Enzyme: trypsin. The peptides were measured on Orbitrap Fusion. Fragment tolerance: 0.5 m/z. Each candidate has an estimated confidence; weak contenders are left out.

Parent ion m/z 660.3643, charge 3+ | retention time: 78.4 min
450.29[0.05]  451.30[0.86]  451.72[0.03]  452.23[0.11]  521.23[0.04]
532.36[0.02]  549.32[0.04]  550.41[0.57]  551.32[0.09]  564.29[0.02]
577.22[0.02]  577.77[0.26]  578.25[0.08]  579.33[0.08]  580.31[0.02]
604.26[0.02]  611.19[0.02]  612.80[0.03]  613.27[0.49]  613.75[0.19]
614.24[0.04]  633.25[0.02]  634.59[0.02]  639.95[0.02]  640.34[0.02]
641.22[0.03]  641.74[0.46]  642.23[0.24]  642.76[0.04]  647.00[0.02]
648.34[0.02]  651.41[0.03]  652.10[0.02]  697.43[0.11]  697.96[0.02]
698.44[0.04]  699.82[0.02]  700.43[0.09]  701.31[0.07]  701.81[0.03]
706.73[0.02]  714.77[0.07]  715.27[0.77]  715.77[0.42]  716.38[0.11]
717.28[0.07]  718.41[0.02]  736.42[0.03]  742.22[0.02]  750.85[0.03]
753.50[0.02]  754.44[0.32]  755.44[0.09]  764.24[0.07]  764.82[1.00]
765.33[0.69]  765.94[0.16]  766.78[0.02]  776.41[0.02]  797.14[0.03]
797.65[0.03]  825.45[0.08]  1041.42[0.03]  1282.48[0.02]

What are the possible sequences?
(tmtpro)-YGDSGEQIAGFVK(tmtpro)
Match confidence: 0.99
Alternatives: none

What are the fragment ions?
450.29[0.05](?)  451.30[0.86](y1)  451.72[0.03](?)  452.23[0.11](?)  521.23[0.04](b7(2+))
532.36[0.02](?)  549.32[0.04](?)  550.41[0.57](y2)  551.32[0.09](y2 iso1)  564.29[0.02](?)
577.22[0.02](?)  577.77[0.26](b8(2+))  578.25[0.08](?)  579.33[0.08](?)  580.31[0.02](?)
604.26[0.02](b9-18(2+))  611.19[0.02](?)  612.80[0.03](?)  613.27[0.49](b9(2+))  613.75[0.19](?)
614.24[0.04](?)  633.25[0.02](?)  634.59[0.02](?)  639.95[0.02](?)  640.34[0.02](b3)
641.22[0.03](?)  641.74[0.46](b10(2+))  642.23[0.24](?)  642.76[0.04](?)  647.00[0.02](?)
648.34[0.02](?)  651.41[0.03](?)  652.10[0.02](?)  697.43[0.11](y3)  697.96[0.02](?)
698.44[0.04](?)  699.82[0.02](?)  700.43[0.09](?)  701.31[0.07](?)  701.81[0.03](?)
706.73[0.02](?)  714.77[0.07](?)  715.27[0.77](b11(2+))  715.77[0.42](?)  716.38[0.11](?)
717.28[0.07](?)  718.41[0.02](?)  736.42[0.03](y4-18)  742.22[0.02](?)  750.85[0.03](?)
753.50[0.02](?)  754.44[0.32](y4)  755.44[0.09](y4 iso1)  764.24[0.07](?)  764.82[1.00](b12(2+))
765.33[0.69](?)  765.94[0.16](?)  766.78[0.02](?)  776.41[0.02](?)  797.14[0.03](?)
797.65[0.03](?)  825.45[0.08](y5)  1041.42[0.03](b7)  1282.48[0.02](?)

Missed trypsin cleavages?
It has none.

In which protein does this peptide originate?
Carboxypeptidase (CTSA, F7G1E1), residues 444 to 456 (shared; other genes: 1).

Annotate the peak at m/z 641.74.
That's b10(2+) at m/z 641.74, in other words the first 10 residues (YGDSGEQIAG), charge 2+.